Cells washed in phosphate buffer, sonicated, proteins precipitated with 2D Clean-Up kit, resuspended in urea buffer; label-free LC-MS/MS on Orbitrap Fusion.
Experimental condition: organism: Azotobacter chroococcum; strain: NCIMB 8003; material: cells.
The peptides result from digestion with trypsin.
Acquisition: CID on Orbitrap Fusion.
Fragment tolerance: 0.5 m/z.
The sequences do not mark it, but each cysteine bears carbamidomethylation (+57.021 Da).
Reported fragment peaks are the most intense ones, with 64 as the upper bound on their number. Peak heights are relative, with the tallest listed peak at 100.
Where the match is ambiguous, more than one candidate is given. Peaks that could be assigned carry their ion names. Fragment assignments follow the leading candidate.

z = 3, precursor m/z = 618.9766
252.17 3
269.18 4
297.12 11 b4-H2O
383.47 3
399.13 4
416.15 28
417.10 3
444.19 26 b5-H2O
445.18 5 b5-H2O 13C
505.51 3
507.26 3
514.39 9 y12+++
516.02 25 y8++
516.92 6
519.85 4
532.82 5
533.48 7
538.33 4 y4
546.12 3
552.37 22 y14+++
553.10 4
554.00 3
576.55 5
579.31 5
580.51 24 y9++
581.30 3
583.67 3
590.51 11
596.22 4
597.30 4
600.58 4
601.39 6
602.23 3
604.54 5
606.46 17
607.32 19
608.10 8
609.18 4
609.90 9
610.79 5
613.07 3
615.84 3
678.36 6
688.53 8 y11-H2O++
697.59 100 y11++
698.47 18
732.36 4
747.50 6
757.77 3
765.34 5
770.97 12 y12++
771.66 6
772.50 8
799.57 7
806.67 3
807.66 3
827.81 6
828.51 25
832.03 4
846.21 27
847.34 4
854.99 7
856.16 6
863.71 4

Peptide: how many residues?
Peptide length = 16 residues.

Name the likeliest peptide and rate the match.
EAGGFYAEHQARPFFK [firm, 99%]

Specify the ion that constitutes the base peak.
What appears at m/z 697.59 is y11++, namely the last 11 residues (YAEHQARPFFK), charge 2+.

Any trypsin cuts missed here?
No site was missed.

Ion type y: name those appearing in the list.
y4, y8, y9, y11, y12 and y14.